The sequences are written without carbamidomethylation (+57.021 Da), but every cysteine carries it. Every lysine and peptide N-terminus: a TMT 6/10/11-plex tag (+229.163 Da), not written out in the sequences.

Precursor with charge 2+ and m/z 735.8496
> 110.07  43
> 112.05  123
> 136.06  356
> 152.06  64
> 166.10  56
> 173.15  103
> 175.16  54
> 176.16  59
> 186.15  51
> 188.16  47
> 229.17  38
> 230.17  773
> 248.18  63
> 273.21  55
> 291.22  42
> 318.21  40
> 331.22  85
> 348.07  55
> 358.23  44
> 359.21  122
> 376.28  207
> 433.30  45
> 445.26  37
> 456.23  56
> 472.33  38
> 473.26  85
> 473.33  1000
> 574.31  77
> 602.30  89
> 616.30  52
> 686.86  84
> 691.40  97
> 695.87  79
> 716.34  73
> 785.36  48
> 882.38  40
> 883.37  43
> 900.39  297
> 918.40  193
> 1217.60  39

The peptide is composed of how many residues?
The peptide has 8 residues.

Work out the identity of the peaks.
376.28	y1
473.33	y2
359.21	b1
473.26	b2
602.30	b3
716.34	b4
456.23	b2-NH3
785.36	b5-H3PO4
900.39	b6-H3PO4
331.22	a1
445.26	a2
574.31	a3
686.86	precursor-H3PO4++
230.17	tag ion

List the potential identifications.
ENENS(+79.97)DPK
P(correct): 99%
Other contenders: none found

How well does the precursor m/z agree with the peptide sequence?
Expected m/z 735.8475; deviation +2.8 ppm.